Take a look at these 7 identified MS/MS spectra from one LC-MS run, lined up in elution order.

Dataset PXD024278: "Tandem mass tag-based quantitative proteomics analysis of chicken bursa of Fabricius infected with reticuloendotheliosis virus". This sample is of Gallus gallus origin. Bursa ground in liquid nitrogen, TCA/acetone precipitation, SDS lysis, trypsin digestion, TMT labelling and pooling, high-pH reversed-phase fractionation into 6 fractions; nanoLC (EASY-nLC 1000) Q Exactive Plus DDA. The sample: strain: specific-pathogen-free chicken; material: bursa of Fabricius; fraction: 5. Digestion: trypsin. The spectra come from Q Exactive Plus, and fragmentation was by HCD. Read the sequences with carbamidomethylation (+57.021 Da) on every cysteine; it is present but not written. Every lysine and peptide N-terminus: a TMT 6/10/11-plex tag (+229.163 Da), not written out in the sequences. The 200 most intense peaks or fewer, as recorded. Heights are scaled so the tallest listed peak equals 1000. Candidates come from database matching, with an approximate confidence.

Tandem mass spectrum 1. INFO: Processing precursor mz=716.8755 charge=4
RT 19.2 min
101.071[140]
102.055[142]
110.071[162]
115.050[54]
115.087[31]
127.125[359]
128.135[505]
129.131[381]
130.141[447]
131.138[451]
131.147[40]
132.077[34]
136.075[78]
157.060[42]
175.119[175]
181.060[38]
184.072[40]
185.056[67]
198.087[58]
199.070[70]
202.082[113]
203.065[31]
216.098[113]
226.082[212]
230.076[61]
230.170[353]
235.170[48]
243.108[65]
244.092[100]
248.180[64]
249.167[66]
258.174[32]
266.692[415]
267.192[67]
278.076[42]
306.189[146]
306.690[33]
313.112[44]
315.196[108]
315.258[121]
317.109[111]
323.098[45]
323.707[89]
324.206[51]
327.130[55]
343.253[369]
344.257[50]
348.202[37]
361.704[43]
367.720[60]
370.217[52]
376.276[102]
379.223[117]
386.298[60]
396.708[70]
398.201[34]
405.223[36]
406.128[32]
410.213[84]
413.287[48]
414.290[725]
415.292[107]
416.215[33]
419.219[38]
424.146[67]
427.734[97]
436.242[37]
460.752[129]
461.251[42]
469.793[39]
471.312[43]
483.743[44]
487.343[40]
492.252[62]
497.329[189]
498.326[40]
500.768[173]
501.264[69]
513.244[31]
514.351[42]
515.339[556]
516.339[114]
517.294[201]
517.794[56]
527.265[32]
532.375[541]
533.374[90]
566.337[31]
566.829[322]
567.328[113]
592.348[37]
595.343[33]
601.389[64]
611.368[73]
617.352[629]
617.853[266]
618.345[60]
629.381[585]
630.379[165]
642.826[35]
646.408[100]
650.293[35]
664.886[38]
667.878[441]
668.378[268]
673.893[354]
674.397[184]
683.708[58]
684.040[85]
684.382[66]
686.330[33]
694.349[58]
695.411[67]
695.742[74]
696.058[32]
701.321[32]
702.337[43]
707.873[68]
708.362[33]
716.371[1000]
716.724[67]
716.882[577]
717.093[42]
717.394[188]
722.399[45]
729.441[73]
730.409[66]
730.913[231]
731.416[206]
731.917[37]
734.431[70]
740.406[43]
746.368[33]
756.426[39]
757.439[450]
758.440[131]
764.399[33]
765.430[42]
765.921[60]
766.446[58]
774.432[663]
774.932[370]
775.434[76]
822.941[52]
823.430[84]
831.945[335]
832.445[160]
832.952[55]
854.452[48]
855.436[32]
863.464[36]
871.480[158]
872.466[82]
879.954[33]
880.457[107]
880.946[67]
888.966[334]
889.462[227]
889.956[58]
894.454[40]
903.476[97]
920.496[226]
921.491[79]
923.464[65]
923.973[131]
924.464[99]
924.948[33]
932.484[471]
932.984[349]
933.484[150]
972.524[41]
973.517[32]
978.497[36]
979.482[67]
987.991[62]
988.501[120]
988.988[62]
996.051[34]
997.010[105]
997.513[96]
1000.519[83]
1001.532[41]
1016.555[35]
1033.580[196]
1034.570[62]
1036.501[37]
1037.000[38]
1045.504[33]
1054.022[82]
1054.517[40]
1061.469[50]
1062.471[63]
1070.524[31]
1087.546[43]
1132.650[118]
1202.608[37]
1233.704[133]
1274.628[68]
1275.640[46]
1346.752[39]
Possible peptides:
1) IATNQNESNDSNLTVIGESDKR as its M+1 isotope [99%]
Chemical formula: C112[13C]8H201N33[15N]2O45 | Cleavages seen: 19 of 21 | Protein: Poly [ADP-ribose] polymerase (PARP4, A0A8V0XGA9) | Position in protein: 119-140 | Organism: Gallus gallus
Peak labels:
175.12 → y1
532.38 → y2
266.69 → y2²⁺
734.43 → y4
367.72 → y4²⁺
920.50 → y6
460.75 → y6²⁺
1033.58 → y7
517.29 → y7²⁺
1132.65 → y8
566.83 → y8²⁺
1233.70 → y9
617.35 → y9²⁺
673.89 → y10²⁺
730.91 → y11²⁺
774.43 → y12²⁺
831.95 → y13²⁺
888.97 → y14²⁺
932.48 → y15²⁺
997.01 → y16²⁺
1054.02 → y17²⁺
343.25 → b1
414.29 → b2
515.34 → b3
629.38 → b4
757.44 → b5
871.48 → b6
1000.52 → b7
1087.55 → b8
315.20 → y3-H2O²⁺
903.48 → y6-NH3
1016.56 → y7-NH3
664.89 → y10-H2O²⁺
722.40 → y11-NH3²⁺
765.43 → y12-H2O²⁺
765.92 → y12-NH3²⁺
822.94 → y13-H2O²⁺
823.43 → y13-NH3²⁺
879.95 → y14-H2O²⁺
880.46 → y14-NH3²⁺
923.97 → y15-NH3²⁺
987.99 → y16-H2O²⁺
1045.50 → y17-NH3²⁺
497.33 → b3-H2O
611.37 → b4-H2O
740.41 → b5-NH3
854.45 → b6-NH3
1070.52 → b8-NH3
315.26 → a1
386.30 → a2
487.34 → a3
601.39 → a4
729.44 → a5
972.52 → a7
184.07 → internal SN-H2O
185.06 → internal DS-H2O
198.09 → internal TN-H2O
202.08 → internal SN
203.07 → internal DS
216.10 → internal TN
226.08 → internal NE-H2O
230.08 → internal ND
243.11 → internal NQ
244.09 → internal NE
317.11 → internal SND
416.22 → internal SNLT
101.07 → imm. Q
102.06 → imm. E
230.17 → cleaved tag
127.13 → tag reporter
128.14 → tag reporter
129.13 → tag reporter
130.14 → tag reporter
131.14 → tag reporter
131.15 → tag reporter
267.19 → y2²⁺ iso1
344.26 → b1 iso1
415.29 → b2 iso1
461.25 → y6²⁺ iso1
516.34 → b3 iso1
517.79 → y7²⁺ iso1
533.37 → y2 iso1
567.33 → y8²⁺ iso1
617.85 → y9²⁺ iso1
630.38 → b4 iso1
674.40 → y10²⁺ iso1
731.42 → y11²⁺ iso1
731.92 → y11²⁺ iso2
758.44 → b5 iso1
774.93 → y12²⁺ iso1
775.43 → y12²⁺ iso2
832.45 → y13²⁺ iso1
832.95 → y13²⁺ iso2
889.46 → y14²⁺ iso1
889.96 → y14²⁺ iso2
932.98 → y15²⁺ iso1
933.48 → y15²⁺ iso2
988.50 → y16-H2O²⁺ iso1
997.51 → y16²⁺ iso1
1054.52 → y17²⁺ iso1

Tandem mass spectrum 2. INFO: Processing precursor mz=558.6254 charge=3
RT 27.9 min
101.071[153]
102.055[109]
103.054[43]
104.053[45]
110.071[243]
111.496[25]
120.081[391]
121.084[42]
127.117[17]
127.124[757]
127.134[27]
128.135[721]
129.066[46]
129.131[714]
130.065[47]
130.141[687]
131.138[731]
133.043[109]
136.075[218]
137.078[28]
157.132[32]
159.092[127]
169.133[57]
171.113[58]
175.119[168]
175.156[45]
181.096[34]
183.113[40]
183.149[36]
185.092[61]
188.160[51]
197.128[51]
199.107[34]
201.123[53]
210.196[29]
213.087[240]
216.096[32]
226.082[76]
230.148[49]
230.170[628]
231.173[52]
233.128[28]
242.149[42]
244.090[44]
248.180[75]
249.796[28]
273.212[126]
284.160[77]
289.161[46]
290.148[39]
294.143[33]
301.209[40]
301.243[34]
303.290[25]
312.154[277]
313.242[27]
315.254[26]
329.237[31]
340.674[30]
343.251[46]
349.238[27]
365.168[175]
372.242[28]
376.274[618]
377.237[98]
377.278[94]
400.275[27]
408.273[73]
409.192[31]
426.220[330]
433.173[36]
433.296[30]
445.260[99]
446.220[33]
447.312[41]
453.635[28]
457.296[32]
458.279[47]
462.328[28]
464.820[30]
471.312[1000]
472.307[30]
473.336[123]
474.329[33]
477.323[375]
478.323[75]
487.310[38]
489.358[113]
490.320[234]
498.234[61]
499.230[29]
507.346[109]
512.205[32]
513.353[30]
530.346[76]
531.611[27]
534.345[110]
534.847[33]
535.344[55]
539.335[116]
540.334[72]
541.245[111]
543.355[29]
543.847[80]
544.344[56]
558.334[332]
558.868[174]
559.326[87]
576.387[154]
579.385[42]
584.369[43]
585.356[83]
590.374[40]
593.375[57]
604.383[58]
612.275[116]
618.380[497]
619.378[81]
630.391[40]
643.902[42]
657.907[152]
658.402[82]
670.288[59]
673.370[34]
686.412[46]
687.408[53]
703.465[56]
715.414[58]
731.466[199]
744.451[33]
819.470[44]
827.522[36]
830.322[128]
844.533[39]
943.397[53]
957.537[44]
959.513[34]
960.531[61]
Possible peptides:
1) FLQLLCEN[Deamidated]HNR [99%]
Chemical formula: C70[13C]4H117N20[15N]O21S | Cleavages seen: 10 of 10
Peak labels:
175.12 → y1
289.16 → y2
426.22 → y3
541.25 → y4
670.29 → y5
830.32 → y6
943.40 → y7
377.24 → b1
490.32 → b2
618.38 → b3
731.47 → b4
409.19 → y3-NH3
472.31 → b2-H2O
827.52 → b5-NH3
349.24 → a1
462.33 → a2
703.47 → a4
101.07 → imm. Q
102.06 → imm. E
110.07 → imm. H
120.08 → imm. F
133.04 → imm. C(cam)
230.17 → cleaved tag
127.12 → tag reporter
127.13 → tag reporter
128.14 → tag reporter
129.13 → tag reporter
130.14 → tag reporter
131.14 → tag reporter
121.08 → imm. F iso1
231.17 → cleaved tag iso1
619.38 → b3 iso1

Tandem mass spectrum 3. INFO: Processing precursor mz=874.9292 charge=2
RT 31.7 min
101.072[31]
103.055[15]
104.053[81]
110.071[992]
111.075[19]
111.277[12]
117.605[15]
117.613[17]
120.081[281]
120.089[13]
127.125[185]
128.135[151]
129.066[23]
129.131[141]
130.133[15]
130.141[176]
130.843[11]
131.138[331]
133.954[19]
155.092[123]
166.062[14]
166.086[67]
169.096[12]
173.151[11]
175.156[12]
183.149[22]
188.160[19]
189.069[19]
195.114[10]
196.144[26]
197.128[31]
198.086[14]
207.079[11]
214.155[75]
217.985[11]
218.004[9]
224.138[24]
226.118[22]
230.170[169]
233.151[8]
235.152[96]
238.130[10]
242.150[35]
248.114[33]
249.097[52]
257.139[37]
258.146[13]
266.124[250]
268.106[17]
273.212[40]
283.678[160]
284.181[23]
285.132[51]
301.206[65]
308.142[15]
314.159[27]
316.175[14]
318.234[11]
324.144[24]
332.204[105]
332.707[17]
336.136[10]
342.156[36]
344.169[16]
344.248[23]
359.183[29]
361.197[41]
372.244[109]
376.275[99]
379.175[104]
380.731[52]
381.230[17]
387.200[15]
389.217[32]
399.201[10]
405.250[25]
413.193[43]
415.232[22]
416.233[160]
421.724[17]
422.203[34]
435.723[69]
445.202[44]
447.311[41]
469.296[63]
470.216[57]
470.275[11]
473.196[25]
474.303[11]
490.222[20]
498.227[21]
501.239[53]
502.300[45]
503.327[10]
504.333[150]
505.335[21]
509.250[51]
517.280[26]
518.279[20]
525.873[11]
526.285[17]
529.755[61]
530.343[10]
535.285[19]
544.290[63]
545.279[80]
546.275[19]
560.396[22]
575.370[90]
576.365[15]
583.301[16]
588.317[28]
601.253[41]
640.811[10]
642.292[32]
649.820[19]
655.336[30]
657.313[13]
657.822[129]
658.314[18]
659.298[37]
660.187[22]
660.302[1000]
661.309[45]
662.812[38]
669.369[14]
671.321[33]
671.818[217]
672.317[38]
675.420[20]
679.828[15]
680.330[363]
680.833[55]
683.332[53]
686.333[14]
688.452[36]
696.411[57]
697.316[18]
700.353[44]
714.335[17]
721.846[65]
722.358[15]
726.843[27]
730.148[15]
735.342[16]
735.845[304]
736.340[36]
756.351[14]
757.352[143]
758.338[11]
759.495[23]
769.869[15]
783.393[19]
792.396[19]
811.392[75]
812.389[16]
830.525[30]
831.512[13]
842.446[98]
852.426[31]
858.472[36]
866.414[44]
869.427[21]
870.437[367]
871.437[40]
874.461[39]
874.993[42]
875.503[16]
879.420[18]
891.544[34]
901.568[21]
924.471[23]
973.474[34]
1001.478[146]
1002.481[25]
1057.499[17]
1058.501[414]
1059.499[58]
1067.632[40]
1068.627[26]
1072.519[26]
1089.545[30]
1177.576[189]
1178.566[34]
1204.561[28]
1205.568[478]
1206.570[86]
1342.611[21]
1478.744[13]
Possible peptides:
1) ADEDPIMGFHQIF [99%]
Chemical formula: C77[13C]4H118N17[15N]O23S | Cleavages seen: 12 of 12 | Peptide ends: one end was not made by the enzyme
Peak labels:
166.09 → y1
544.29 → y4
879.42 → y7
1089.55 → y9
301.21 → b1
416.23 → b2
545.28 → b3
660.30 → b4
757.35 → b5
870.44 → b6
1001.48 → b7
1058.50 → b8
1205.57 → b9
1342.61 → b10
671.82 → b10²⁺
735.85 → b11²⁺
792.40 → b12²⁺
389.22 → y3-H2O
1072.52 → y9-NH3
658.31 → y11-H2O²⁺
642.29 → b4-H2O
852.43 → b6-H2O
662.81 → b10-H2O²⁺
726.84 → b11-H2O²⁺
273.21 → a1
517.28 → a3
842.45 → a6
1177.58 → a9
866.41 → precursor-NH3²⁺
189.07 → internal MG
214.16 → internal QI-CO
238.13 → internal HQ-CO
242.15 → internal QI
257.14 → internal FH-CO
266.12 → internal HQ
285.13 → internal FH
336.14 → internal MGF
342.16 → internal GFH
413.19 → internal FHQ
470.22 → internal GFHQ
473.20 → internal MGFH
546.28 → internal PIMGF
683.33 → internal PIMGFH
101.07 → imm. Q
104.05 → imm. M
110.07 → imm. H
120.08 → imm. F
230.17 → cleaved tag
127.13 → tag reporter
128.14 → tag reporter
129.13 → tag reporter
130.13 → tag reporter
130.14 → tag reporter
131.14 → tag reporter
111.08 → imm. H iso1
661.31 → b4 iso1
672.32 → b10²⁺ iso1
736.34 → b11²⁺ iso1
871.44 → b6 iso1
1002.48 → b7 iso1
1059.50 → b8 iso1
1206.57 → b9 iso1

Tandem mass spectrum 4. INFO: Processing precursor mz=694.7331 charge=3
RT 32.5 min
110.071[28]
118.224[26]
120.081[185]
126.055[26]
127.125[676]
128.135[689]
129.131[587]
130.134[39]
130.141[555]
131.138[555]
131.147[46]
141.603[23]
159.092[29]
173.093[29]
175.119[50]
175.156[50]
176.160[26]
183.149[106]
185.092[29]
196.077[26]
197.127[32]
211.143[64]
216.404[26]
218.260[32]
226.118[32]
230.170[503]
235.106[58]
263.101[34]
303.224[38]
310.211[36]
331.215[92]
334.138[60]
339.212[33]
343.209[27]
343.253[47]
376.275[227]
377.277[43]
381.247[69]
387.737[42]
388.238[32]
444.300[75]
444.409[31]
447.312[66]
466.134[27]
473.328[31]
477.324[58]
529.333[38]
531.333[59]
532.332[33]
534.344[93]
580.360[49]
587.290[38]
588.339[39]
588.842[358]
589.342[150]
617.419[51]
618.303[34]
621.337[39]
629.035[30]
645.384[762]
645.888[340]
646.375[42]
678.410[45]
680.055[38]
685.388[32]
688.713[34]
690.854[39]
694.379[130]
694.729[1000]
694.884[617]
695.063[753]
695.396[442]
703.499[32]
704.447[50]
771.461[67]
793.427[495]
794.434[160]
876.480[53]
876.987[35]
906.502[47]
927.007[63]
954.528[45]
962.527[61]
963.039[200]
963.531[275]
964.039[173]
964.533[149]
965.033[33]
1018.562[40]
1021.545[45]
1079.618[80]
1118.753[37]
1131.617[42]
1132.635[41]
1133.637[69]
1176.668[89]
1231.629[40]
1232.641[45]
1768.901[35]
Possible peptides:
1) TISFDIPPQEILTK with a sodium ion in place of a proton (+21.982 Da); the site is not settled [90%]
Protein: Stomatin (STOM, E1BTV1) | Position in protein: 95-108 | Organism: Gallus gallus
Peak labels:
376.28 → y1
477.32 → y2
703.50 → y4
1079.62 → y7
1176.67 → y8
588.84 → y8²⁺
645.38 → y9²⁺
876.48 → y13²⁺
331.22 → b1
444.30 → b2
531.33 → b3
678.41 → b4
793.43 → b5
906.50 → b6
303.22 → a1
694.73 → precursor³⁺
183.15 → internal IP-CO
211.14 → internal IP
226.12 → internal PQ
235.11 → internal SF
263.10 → internal FD
120.08 → imm. F
230.17 → cleaved tag
127.13 → tag reporter
128.14 → tag reporter
129.13 → tag reporter
130.13 → tag reporter
130.14 → tag reporter
131.14 → tag reporter
131.15 → tag reporter
377.28 → y1 iso1
532.33 → b3 iso1
589.34 → y8²⁺ iso1
645.89 → y9²⁺ iso1
695.06 → precursor³⁺ iso1
695.40 → precursor³⁺ iso2
794.43 → b5 iso1
876.99 → y13²⁺ iso1

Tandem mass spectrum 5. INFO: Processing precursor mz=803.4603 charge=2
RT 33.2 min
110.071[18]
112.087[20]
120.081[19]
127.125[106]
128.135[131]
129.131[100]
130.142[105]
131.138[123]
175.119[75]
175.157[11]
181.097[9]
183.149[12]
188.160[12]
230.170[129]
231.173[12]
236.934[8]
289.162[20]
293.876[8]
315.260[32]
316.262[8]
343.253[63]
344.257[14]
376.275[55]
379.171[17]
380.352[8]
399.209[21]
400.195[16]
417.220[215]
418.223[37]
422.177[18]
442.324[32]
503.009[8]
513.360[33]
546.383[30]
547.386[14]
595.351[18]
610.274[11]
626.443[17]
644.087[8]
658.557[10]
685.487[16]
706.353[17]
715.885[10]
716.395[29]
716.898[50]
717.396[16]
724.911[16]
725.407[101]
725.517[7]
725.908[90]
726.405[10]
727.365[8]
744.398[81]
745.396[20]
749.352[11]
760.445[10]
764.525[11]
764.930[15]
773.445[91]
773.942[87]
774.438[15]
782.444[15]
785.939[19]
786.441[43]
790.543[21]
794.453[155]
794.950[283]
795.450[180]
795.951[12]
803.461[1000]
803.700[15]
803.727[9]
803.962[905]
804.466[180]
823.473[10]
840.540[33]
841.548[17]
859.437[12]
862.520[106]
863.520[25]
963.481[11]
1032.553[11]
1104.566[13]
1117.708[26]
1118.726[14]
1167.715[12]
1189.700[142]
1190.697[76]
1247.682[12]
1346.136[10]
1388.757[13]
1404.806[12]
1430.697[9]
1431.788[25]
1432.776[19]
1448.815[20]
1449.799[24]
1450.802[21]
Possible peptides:
1) LVAIVDVIDQNR + a sodium ion in place of a proton (+21.982 Da) (site open) [90%]
Protein: Large ribosomal subunit protein eL14 (RPL14, A0A8V0Z4Q7) | Position in protein: 33-44 | Organism: Gallus gallus
Peak labels:
175.12 → y1
289.16 → y2
417.22 → y3
744.40 → y6
343.25 → b1
442.32 → b2
513.36 → b3
626.44 → b4
725.52 → b5
862.52 → b6
1189.70 → b9
1431.79 → b11
399.21 → y3-H2O
400.20 → y3-NH3
315.26 → a1
794.45 → precursor-H2O²⁺
794.95 → precursor-NH3²⁺
803.46 → precursor²⁺
112.09 → imm. R-NH3
230.17 → cleaved tag
127.13 → tag reporter
128.14 → tag reporter
129.13 → tag reporter
130.14 → tag reporter
131.14 → tag reporter
231.17 → cleaved tag iso1
316.26 → a1 iso1
344.26 → b1 iso1
418.22 → y3 iso1
745.40 → y6 iso1
795.45 → precursor-NH3²⁺ iso1
795.95 → precursor-NH3²⁺ iso2
803.96 → precursor²⁺ iso1
804.47 → precursor²⁺ iso2
863.52 → b6 iso1
1190.70 → b9 iso1

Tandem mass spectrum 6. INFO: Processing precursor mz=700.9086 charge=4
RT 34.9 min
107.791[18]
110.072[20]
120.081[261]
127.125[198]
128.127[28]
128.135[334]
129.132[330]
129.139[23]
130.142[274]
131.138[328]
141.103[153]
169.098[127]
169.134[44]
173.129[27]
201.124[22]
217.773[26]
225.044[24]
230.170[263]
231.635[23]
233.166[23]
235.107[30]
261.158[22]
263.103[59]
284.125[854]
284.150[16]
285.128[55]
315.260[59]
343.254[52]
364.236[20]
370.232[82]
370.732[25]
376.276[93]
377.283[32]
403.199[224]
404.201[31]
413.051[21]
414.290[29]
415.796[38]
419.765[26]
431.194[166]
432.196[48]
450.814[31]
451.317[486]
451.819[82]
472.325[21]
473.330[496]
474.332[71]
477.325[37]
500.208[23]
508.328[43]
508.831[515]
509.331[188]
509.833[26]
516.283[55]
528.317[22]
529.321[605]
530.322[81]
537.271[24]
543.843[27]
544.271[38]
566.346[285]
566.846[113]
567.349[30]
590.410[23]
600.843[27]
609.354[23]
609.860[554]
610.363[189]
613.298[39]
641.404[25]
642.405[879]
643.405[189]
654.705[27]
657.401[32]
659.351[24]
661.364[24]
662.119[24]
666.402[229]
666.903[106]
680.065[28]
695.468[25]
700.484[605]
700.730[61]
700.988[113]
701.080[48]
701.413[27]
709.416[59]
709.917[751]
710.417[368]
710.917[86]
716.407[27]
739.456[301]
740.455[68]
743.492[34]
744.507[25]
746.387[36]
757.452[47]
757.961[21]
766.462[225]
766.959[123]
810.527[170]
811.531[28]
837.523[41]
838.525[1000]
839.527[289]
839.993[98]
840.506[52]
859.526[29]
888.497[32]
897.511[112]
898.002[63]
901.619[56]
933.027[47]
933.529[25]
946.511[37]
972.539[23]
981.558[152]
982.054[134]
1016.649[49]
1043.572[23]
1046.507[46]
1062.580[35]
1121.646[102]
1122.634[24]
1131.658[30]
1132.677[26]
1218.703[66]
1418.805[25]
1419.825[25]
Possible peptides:
1) IADLPVPADFLSLSN[Deamidated]DAKPK as its M+1 isotope [90%]
Chemical formula: C120[13C]12H214N25[15N]3O37 | Cleavages seen: 19 of 19 | Protein: Enhancer of mRNA-decapping protein 4 (EDC4, A0A1D5P1Q3) | Position in protein: 574-593 | Organism: Gallus gallus
Peak labels:
376.28 → y1
473.33 → y2
415.80 → y3²⁺
901.62 → y4
451.32 → y4²⁺
1016.65 → y5
508.83 → y5²⁺
566.35 → y6²⁺
1218.70 → y7
609.86 → y7²⁺
666.40 → y8²⁺
709.92 → y9²⁺
766.46 → y10²⁺
839.99 → y11²⁺
897.51 → y12²⁺
933.03 → y13²⁺
981.56 → y14²⁺
654.71 → y14³⁺
343.25 → b1
414.29 → b2
529.32 → b3
642.41 → b4
739.46 → b5
838.53 → b6
1121.65 → b9
657.40 → y8-H2O²⁺
757.45 → y10-H2O²⁺
888.50 → y12-H2O²⁺
972.54 → y14-H2O²⁺
315.26 → a1
810.53 → a6
141.10 → internal PA-CO
169.10 → internal PA
173.13 → internal LS-CO
201.12 → internal LS
235.11 → internal DF-CO
263.10 → internal DF
284.13 → internal PAD
431.19 → internal PADF
120.08 → imm. F
230.17 → cleaved tag
127.13 → tag reporter
128.13 → tag reporter
128.14 → tag reporter
129.13 → tag reporter
129.14 → tag reporter
130.14 → tag reporter
131.14 → tag reporter
285.13 → internal PAD iso1
432.20 → internal PADF iso1
451.82 → y4²⁺ iso1
474.33 → y2 iso1
509.33 → y5²⁺ iso1
509.83 → y5²⁺ iso2
530.32 → b3 iso1
566.85 → y6²⁺ iso1
567.35 → y6²⁺ iso2
610.36 → y7²⁺ iso1
643.41 → b4 iso1
666.90 → y8²⁺ iso1
710.42 → y9²⁺ iso1
710.92 → y9²⁺ iso2
740.46 → b5 iso1
766.96 → y10²⁺ iso1
811.53 → a6 iso1
839.53 → b6 iso1
933.53 → y13²⁺ iso1
982.05 → y14²⁺ iso1

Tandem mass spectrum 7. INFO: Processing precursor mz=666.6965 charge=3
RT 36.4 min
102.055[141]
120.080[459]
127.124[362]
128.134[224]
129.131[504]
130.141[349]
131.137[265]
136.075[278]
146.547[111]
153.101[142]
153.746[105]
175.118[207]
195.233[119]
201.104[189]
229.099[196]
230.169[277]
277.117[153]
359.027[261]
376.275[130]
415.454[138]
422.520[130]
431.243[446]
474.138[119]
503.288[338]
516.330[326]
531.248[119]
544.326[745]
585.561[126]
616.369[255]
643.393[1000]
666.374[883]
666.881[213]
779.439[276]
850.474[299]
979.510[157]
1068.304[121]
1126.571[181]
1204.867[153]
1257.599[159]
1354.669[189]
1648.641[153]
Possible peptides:
1) SNIVPMFEAYITNLR as its M+1 isotope [99%]
Chemical formula: C88[13C]4H146N21[15N]O25S | Cleavages seen: 10 of 14
Peak labels:
175.12 → y1
503.29 → y4
616.37 → y5
779.44 → y6
850.47 → y7
979.51 → y8
1126.57 → y9
1354.67 → y11
431.24 → b2
544.33 → b3
643.39 → b4
516.33 → a3
201.10 → internal PM-CO
229.10 → internal PM
277.12 → internal FE
102.06 → imm. E
120.08 → imm. F
136.08 → imm. Y
230.17 → cleaved tag
127.12 → tag reporter
128.13 → tag reporter
129.13 → tag reporter
130.14 → tag reporter
131.14 → tag reporter